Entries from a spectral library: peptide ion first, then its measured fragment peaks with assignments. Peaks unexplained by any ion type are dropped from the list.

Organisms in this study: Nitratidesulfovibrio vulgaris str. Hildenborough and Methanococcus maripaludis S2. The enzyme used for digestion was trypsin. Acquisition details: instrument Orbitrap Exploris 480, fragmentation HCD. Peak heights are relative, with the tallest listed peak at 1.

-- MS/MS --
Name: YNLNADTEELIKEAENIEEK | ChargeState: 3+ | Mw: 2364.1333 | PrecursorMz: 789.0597
mz;abundance;assignment
129.102;0.34;y1-H2O
136.076;1.00;immonium Y
147.113;0.10;y1
228.135;0.10;internal-NL
250.119;0.11;a2
258.145;0.09;y2-H2O
261.088;0.17;b2-NH3
276.156;0.10;y2
278.114;0.78;b2
387.191;0.08;y3-H2O
391.198;0.09;b3
405.199;0.10;y3
632.327;0.08;y5
761.371;0.10;y6
787.401;0.06;y13++
832.407;0.14;y7
837.930;0.17;y14++
886.438;0.07;y15-H2O++
895.441;0.25;y15++
930.963;0.32;y16++
961.452;0.22;y8
979.466;0.12;y17-NH3++
987.980;0.49;y17++
1036.013;0.07;y18-NH3++
1044.526;0.44;y18++
1045.506;0.16;b18++
1089.546;0.29;y9
1101.553;0.12;y19++
1202.632;0.18;y10
1315.702;0.07;y11
Confidence in the match: 99%

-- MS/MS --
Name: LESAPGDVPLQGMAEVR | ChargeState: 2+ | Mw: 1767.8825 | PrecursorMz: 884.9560
mz;abundance;assignment
175.120;0.04;y1
215.140;0.07;a2
226.120;0.03;internal-APG
243.135;0.14;b2
270.110;0.17;internal-PGD
274.189;0.05;y2
312.157;0.12;b3-H2O
317.127;0.03;internal-QGM
330.168;0.12;b3
369.178;0.18;internal-PGDV
373.212;0.02;a4
383.195;0.10;b4-H2O
401.205;0.03;b4
474.270;0.03;y4
500.768;0.04;y9++
662.332;0.12;y6
670.308;0.02;b7
684.854;0.52;y13++
720.371;0.04;y14++
751.365;0.04;b8-H2O
769.377;0.04;b8
790.393;0.07;y7
848.423;0.02;b9-H2O
875.947;0.03;precursor-H2O++
903.478;0.04;y8
983.509;0.02;y9-NH3
1000.529;1.00;y9
1099.598;0.14;y10
1214.624;0.05;y11
1271.646;0.09;y12
1368.701;0.59;y13
1439.738;0.02;y14
1526.766;0.05;y15
Confidence in the match: 99%